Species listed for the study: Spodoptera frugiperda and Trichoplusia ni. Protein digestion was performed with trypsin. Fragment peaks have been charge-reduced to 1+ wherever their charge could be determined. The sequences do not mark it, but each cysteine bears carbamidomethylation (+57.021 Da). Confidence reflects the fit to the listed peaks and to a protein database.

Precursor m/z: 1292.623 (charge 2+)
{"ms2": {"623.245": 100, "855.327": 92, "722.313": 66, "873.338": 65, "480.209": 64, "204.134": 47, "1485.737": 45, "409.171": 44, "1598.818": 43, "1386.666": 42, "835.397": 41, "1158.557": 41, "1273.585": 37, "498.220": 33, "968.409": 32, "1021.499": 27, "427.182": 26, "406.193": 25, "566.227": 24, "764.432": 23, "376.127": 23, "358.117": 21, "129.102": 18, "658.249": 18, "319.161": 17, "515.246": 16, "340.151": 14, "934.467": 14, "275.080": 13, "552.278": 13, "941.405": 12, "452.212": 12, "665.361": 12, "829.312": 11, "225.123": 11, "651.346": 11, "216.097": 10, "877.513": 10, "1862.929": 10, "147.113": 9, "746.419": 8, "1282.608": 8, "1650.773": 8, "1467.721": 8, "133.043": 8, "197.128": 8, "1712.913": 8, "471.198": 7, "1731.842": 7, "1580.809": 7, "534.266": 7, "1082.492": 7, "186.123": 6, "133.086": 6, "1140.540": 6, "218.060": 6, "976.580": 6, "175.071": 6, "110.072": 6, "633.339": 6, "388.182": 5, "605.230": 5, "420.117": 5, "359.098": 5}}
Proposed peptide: (pyro)-QLDSACNTIIVLDHSVIVGCSDGK
Confidence: very high, 99%
Other contenders: none
PTMs: cyclisation to pyroglutamate on the N-terminus
Monoisotopic mass: 2583.2309 Da
Backbone bonds with an ion: 21 of 23
Protein: Proteasomal ATPase-associated factor 1 (LOC118277342, A0A9R0DFY8)
Position in protein: 271-294
Species: Spodoptera frugiperda
Neutral mass: 2583.231 Da
Order taken from the database: Q1-L2, N7-T8
Assigned peaks: 110.072 [Imm-H]; 129.102 [y1-H2O]; 133.043 [Imm-C(cam)]; 147.113 [y1]; 186.123 [y2-H2O]; 197.128 [a2]; 204.134 [y2]; 216.097 [internal NT]; 218.060 [internal GC]; 225.123 [b2]; 275.080 [internal CN]; 319.161 [y3]; 340.151 [b3]; 358.117 [internal CNT-H2O]; 376.127 [internal CNT]; 388.182 [y4-H2O]; 406.193 [y4]; 409.171 [b4-H2O]; 420.117 [internal GCSD]; 427.182 [b4]; 480.209 [b5-H2O]; 498.220 [b5]; 566.227 [y5]; 605.230 [y6-H2O]; 623.245 [y6]; 658.249 [b6]; 722.313 [y7]; 835.397 [y8]; 855.327 [b8-H2O]; 873.338 [b8]; 934.467 [y9]; 968.409 [b9-H2O]; 1021.499 [y10]; 1140.540 [y11-H2O]; 1158.557 [y11]; 1273.585 [y12]; 1386.666 [y13]; 1467.721 [y14-H2O]; 1485.737 [y14]; 1580.809 [y15-H2O]; 1598.818 [y15]; 1650.773 [b15]; 1731.842 [b16-H2O]; 1862.929 [b17]